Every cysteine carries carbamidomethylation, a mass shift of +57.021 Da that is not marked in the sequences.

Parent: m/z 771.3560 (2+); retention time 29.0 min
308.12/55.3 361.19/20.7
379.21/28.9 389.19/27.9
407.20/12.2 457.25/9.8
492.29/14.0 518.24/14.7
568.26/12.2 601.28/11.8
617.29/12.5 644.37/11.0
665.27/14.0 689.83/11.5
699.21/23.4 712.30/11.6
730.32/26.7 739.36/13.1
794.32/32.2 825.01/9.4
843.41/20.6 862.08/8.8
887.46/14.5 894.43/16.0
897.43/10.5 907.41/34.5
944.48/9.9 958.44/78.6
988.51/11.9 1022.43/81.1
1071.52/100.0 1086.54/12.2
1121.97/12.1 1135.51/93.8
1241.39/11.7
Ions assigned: 518.24 y4, 665.27 y5 +M(ox), 794.32 y6 +E, 907.41 y7 +I, 1022.43 y8 +D, 1135.51 y9 +I, 568.26 y9++, 689.83 y12++ +GSV, 308.12 b3 +YGS, 407.20 b4 +V, 730.32 y6-CH4SO, 958.44 y8-CH4SO, 1071.52 y9-CH4SO, 389.19 b4-H2O, 617.29 b6-H2O, 739.36 prec-CH4SO++
Interpretation: YGSVIDIEM(ox)SM(ox)HK (firm)
Chemical formula: C65H104N16O23S2 | Theoretical neutral mass: 1540.6902 Da | Intensity explained: 70% | Bond coverage: 8 of 12 | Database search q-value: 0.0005 | Precursor neutral mass: 1540.697 Da

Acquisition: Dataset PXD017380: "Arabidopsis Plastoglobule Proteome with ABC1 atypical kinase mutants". The sample was prepared from Arabidopsis thaliana. Experimental condition: strain: Col-0; time: 2.5 weeks growth; medium: soil, 16 hour photoperiod. Proteins were cut into peptides with trypsin. Instrument for these spectra: Q Exactive.